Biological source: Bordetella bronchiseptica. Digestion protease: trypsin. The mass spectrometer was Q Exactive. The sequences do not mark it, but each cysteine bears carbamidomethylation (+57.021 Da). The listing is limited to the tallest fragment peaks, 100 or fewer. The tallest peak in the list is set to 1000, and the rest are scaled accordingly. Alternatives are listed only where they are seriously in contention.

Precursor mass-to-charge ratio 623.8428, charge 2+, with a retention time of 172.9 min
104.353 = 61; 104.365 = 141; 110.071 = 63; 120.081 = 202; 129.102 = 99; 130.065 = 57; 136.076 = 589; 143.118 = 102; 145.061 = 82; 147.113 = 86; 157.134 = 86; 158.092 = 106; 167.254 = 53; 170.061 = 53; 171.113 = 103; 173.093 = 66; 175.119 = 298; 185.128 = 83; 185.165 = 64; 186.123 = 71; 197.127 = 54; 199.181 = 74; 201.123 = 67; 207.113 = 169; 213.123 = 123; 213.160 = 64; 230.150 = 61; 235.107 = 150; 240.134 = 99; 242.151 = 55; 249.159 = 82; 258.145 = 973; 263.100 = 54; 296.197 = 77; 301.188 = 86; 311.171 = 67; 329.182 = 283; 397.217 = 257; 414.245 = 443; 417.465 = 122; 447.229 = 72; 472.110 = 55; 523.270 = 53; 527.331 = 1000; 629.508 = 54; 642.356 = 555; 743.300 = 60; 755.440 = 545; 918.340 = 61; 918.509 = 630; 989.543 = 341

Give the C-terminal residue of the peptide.
Arginine (R)

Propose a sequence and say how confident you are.
1) SGLAYLDLPAAR (confident, 99%)

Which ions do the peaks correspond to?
{"immonium Y": 136.076, "internal GL-CO": 143.118, "b2": 145.061, "internal LA-CO": 157.134, "y1-NH3": 158.092, "internal GL": 171.113, "y1": 175.119, "internal LA": 185.128, "internal AY-CO": 207.113, "a3": 230.150, "internal AY": 235.107, "b3-H2O": 240.134, "internal GLA": 242.151, "b3": 258.145, "a4": 301.188, "b4-H2O": 311.171, "b4": 329.182, "y4-NH3": 397.217, "y4": 414.245, "y5": 527.331, "y6": 642.356, "y7": 755.440, "y8": 918.509, "y9": 989.543}

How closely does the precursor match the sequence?
From the calculated m/z, 623.8431, an error of -0.6 ppm follows.

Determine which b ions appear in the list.
b2, b3 and b4.

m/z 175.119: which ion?
It is y1 at m/z 175.119: the last residue (R), charge 1+.